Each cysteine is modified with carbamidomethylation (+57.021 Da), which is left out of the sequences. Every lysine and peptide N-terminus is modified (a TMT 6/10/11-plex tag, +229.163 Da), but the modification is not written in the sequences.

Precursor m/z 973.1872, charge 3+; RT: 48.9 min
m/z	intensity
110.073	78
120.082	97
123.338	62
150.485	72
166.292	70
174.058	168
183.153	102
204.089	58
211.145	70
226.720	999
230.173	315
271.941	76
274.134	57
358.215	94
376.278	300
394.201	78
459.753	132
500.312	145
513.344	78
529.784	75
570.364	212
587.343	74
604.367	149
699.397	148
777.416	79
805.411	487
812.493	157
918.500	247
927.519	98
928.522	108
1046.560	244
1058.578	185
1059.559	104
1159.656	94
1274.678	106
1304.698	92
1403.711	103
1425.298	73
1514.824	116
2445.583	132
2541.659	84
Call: AAGASW[+31.9898]IQLDEPLFVMDLEGHK
How sure: 0.90
Theoretical neutral mass: 2916.5097 Da
Precursor mass error: +10.3 ppm
Explained intensity: 63%
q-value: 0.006
Measured neutral mass: 2916.540 Da
Order taken from the database: A1-A4, P12-L13, F14-V15
Ions assigned: Imm-H (110.073), Imm-F (120.082), int(PL-CO) (183.153), int(PL) (211.145), whole tag (230.173), int(PLF) (358.215), y1 (376.278), b4 (500.312), y2 (513.344), y7²⁺ (529.784), y3 (570.364), b5 (587.343), y4 (699.397), a6 (777.416), b6 (805.411), y5 (812.493), b7 (918.500), y6 (927.519), y6 isotope (928.522), b8 (1046.560), y7 (1058.578), b9 (1159.656), b10 (1274.678), y9 (1304.698), b11 (1403.711), y11 (1514.824)

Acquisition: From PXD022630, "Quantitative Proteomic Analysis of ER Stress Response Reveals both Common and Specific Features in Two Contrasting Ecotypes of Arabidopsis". Species of origin: Arabidopsis thaliana. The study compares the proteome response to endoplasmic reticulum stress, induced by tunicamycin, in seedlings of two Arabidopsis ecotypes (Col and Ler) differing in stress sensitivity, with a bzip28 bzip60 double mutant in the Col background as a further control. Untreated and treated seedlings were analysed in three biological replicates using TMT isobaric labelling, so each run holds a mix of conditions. Conditions of this sample: material: whole seedlings. The sample was digested using trypsin. For these measurements the instrument was Q Exactive and fragmentation was done by HCD.